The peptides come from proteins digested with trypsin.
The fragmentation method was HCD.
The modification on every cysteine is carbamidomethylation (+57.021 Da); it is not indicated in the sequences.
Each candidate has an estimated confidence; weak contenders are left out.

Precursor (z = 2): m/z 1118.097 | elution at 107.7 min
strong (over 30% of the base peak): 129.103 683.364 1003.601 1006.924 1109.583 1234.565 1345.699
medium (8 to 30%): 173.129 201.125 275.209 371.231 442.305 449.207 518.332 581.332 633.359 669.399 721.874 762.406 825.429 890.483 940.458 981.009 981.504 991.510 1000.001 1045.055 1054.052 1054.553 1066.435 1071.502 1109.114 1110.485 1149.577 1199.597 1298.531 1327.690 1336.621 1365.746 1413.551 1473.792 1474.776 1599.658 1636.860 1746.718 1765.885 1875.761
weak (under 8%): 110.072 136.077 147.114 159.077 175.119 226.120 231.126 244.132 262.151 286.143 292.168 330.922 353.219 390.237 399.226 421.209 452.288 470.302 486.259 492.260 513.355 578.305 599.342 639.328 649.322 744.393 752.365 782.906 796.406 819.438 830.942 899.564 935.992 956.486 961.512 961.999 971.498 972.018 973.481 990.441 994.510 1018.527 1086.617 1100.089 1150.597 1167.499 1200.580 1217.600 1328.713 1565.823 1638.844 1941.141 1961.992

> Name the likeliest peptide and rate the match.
{"SLIGVEYKPVSATGAEDKDKK": 0.99}

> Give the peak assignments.
m/z 147.114: y1+
m/z 275.209: y2+
m/z 390.237: y3+
m/z 518.332: y4+
m/z 633.359: y5+
m/z 991.510: y9+
m/z 1149.577: y11+
m/z 1345.699: y13+
m/z 1636.860: y15+
m/z 1765.885: y16+
m/z 961.512: y18++
m/z 201.125: b2+
m/z 371.231: b4+
m/z 470.302: b5+
m/z 599.342: b6+
m/z 762.406: b7+
m/z 1086.617: b10+
m/z 1473.792: b15+
m/z 981.009: b19++
m/z 1045.055: b20++
m/z 129.103: y1-H2O+
m/z 1327.690: y13-H2O+
m/z 353.219: b4-H2O+
m/z 452.288: b5-H2O+
m/z 581.332: b6-H2O+
m/z 744.393: b7-H2O+
m/z 1328.713: b13-NH3+
m/z 173.129: a2+
m/z 442.305: a5+
m/z 1109.583: precursor-NH3++
m/z 159.077: internal SA
m/z 244.132: internal DK
m/z 286.143: internal GVE
m/z 292.168: internal YK
m/z 399.226: internal IGVE
m/z 421.209: internal EYK
m/z 449.207: internal GVEY
m/z 136.077: immonium Y
m/z 981.504: b19++ iso1

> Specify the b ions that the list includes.
b2, b4, b5, b6, b7, b10, b15, b19 and b20.